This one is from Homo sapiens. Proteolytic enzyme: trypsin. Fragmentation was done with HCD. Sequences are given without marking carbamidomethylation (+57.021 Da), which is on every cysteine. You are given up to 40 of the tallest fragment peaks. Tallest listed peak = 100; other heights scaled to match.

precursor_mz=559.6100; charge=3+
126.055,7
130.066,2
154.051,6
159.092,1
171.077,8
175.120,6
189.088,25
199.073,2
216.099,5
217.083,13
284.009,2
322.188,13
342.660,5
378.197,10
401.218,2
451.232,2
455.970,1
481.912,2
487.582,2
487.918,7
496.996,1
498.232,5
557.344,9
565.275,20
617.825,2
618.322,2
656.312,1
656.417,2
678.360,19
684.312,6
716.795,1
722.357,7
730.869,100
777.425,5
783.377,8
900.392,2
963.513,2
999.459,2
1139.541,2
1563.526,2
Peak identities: 175.120 is y1 +R; 322.188 is y2 +F; 451.232 is y3 +E; 565.275 is y4 +N; 678.360 is y5 +L; 777.425 is y6 +V; 963.513 is y7 +W; 617.825 is y9(2+) +RD; 730.869 is y11(2+) +PE; 487.582 is y11(3+); 217.083 is b2 +SQ(deam); 900.392 is b7; 999.459 is b8 +V; 722.357 is y11-NH3(2+); 199.073 is b2-H2O; 189.088 is a2; 498.232 is int(PERD); 684.312 is int(PERDW); 783.377 is int(PERDWV); 159.092 is immonium W; 618.322 is y9(2+)+i
Candidate sequences:
1) SQ(deam)PERDWVLNEFR | high
PTMs: deamidation on Q2 | Molecular formula: C74H109N21O24 | Precursor error: +7.6 ppm | Protein's organism: Homo sapiens | Precursor neutral mass: 1675.808 Da